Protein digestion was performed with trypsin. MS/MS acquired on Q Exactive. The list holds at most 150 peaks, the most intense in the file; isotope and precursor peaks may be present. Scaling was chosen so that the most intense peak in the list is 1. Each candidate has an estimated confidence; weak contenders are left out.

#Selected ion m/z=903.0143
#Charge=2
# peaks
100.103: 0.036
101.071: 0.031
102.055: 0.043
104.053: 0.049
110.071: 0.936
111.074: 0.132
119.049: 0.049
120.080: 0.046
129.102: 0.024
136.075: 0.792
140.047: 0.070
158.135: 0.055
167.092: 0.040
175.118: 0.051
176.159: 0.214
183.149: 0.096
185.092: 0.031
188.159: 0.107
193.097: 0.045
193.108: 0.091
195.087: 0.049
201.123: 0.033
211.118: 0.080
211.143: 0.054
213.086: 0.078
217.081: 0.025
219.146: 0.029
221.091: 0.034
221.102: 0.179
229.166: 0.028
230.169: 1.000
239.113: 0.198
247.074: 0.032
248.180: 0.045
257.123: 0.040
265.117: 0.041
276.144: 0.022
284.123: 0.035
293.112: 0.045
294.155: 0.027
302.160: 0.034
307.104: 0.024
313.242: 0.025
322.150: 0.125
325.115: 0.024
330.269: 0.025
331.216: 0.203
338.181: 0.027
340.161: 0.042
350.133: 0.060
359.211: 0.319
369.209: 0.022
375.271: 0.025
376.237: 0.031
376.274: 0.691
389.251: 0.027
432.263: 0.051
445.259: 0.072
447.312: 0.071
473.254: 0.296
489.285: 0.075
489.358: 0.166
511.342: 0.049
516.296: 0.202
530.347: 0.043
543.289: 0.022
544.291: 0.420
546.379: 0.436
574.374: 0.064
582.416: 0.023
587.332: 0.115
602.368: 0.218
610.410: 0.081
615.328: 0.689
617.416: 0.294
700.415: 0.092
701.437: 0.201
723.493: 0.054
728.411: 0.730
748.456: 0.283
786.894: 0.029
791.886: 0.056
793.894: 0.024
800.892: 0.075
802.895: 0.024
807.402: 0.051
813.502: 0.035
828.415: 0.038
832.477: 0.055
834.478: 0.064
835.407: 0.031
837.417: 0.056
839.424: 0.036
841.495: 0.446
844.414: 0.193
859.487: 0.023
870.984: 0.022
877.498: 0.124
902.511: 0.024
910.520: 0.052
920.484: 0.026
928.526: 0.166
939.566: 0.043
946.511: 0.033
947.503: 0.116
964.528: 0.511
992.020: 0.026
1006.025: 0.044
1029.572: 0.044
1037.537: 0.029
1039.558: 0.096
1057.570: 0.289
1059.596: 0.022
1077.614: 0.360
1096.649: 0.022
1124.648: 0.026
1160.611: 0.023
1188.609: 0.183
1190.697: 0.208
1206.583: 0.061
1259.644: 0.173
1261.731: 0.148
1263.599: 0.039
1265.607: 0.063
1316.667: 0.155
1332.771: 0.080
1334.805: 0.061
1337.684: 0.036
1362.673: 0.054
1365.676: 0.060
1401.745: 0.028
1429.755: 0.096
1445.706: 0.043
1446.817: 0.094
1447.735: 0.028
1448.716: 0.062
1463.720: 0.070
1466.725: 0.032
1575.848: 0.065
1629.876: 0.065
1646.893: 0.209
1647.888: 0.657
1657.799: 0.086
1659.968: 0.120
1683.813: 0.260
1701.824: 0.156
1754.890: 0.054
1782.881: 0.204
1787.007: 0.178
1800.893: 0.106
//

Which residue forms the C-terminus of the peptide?
Lysine, symbol K.

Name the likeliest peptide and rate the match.
(+229.16)-ENAALLSEMAGLK(+229.16)
Conf.: near certain, 99%
Not ruled out: none found

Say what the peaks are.
y1 = 376.274; y2 = 489.358; y3 = 546.379; y4 = 617.416; y5 = 748.456; y6 = 877.498; y7 = 964.528; y8 = 1077.614; y9 = 1190.697; y10 = 1261.731; y11 = 1332.771; y12 = 1446.817; b1 = 359.211; b2 = 473.254; b3 = 544.291; b4 = 615.328; b5 = 728.411; b6 = 841.495; b7 = 928.526; b8 = 1057.570; b9 = 1188.609; b10 = 1259.644; b11 = 1316.667; b12 = 1429.755; y6-H2O = 859.487; y7-H2O = 946.511; y7-NH3 = 947.503; y8-H2O = 1059.596; b7-H2O = 910.520; b8-H2O = 1039.558; a1 = 331.216; a2 = 445.259; a3 = 516.296; a4 = 587.332; a5 = 700.415; a6 = 813.502; a8 = 1029.572; a9 = 1160.611; internal LS = 201.123; internal SE = 217.081; internal NAA = 257.123; immonium E = 102.055; immonium M = 104.053; tag ion = 230.169

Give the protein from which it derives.
Uncharacterized protein (NEMVEDRAFT_v1g220404, A7T0F6), residues 85 to 97.

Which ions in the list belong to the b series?
b1, b2, b3, b4, b5, b6, b7, b8, b9, b10, b11 and b12.

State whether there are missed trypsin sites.
The peptide contains none.